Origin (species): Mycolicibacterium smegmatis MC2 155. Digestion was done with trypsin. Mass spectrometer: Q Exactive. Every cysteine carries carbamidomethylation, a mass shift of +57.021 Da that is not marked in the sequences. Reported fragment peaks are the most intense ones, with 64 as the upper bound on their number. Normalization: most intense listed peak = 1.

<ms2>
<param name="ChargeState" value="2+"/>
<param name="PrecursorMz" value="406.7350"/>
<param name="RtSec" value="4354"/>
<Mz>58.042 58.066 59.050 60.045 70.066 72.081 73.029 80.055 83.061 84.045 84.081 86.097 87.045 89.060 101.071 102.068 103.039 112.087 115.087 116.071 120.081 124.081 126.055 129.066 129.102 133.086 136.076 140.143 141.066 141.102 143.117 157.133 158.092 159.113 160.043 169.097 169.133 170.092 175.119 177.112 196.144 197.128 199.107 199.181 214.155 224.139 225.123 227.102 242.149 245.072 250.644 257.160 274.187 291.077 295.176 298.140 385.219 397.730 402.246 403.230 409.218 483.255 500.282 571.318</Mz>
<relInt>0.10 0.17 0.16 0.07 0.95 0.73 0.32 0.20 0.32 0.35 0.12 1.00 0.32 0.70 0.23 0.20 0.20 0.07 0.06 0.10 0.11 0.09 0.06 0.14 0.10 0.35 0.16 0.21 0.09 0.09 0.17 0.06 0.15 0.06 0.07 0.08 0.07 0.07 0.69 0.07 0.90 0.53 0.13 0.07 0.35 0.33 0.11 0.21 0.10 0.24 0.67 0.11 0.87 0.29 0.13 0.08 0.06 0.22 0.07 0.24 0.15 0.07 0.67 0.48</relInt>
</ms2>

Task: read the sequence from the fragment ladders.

The precursor at m/z 406.7350, charge 2+, has a neutral mass of 811.455 Da.

y series, reading in from the C-terminus, initial value water plus a proton (19.018):
y1 175.119: +156.101 = R
y2 274.187: +99.068 = V
y3 403.230: +129.043 = E
y4 500.282: +97.052 = P
y5 571.318: +71.036 = A
How far from the last y ion to MH+? 241.14 = a gap, perhaps L/I + Q

What the steps support is [241.14]APEVR; they leave the rest open.

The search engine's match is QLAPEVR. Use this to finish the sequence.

- QL: calculated 241.143, observed 241.14
The whole peptide comes to 811.455 Da, against 811.455 measured.

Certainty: 99%
Assignments:
immonium L/I	86.097
immonium P	70.066
y2	274.187
immonium V	72.081
y1	175.119
y4	500.282
y4^2+	250.644
y5	571.318
a2	214.155
immonium E-H2O	84.045
b2-H2O	224.139
y3	403.230
a1	101.071
precursor-H2O^2+	397.730
internal-PE	227.102
y1-NH3	158.092
internal-PE-CO	199.107
b3-H2O	295.176
b2-NH3	225.123
y2-NH3	257.160
b2	242.149
internal-AP-CO	141.102
internal-AP	169.097
internal-APE	298.140
y4-NH3	483.255
immonium R-NH3	112.087
y3-H2O	385.219